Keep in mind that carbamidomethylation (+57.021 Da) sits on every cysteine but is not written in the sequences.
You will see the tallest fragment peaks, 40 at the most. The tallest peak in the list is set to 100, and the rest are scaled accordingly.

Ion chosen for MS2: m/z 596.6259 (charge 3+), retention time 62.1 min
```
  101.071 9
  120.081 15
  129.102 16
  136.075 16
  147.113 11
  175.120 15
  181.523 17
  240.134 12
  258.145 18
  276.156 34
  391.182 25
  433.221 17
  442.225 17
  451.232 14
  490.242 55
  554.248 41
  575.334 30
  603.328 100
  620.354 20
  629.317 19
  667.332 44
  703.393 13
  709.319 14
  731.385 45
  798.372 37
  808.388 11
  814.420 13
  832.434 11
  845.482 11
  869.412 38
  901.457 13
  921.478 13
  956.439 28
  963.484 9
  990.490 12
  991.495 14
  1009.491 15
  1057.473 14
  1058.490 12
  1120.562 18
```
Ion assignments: {"y1 +K": 147.113, "y2 +E": 276.156, "y3 +D": 391.182, "y4 +Y": 554.248, "y5 +L": 667.332, "y6 +M": 798.372, "y7 +A": 869.412, "y8 +S": 956.439, "b3 +RFE": 433.221, "b4 +G": 490.242, "b5 +L": 603.328, "b6 +Q": 731.385, "b7 +T": 832.434, "y1-H2O": 129.102, "y2-H2O": 258.145, "b7-H2O": 814.420, "b8-H2O": 901.457, "b8-H2O^2+": 451.232, "a5": 575.334, "a6": 703.393, "imm(Q)": 101.071, "imm(F)": 120.081, "imm(Y)": 136.075}
Assignment: RFEGLQTSAMLYDEK
Confidence: 99%
Alternatives: none
Elemental formula: C78H122N20O26S | Calculated mass: 1786.8560 Da | Precursor error: -0.1 ppm | Intensity explained: 73% | Protein's organism: Toxoplasma gondii | Neutral mass: 1786.856 Da | Order taken from the database: R1-E3

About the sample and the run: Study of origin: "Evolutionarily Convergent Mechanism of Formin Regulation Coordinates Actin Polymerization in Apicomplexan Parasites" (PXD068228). Organism of origin: Toxoplasma gondii ME49. Recorded for this sample: strain: ME49; extract: in-gel tryptic digest. Proteolytic enzyme: trypsin. The data come from Orbitrap Eclipse.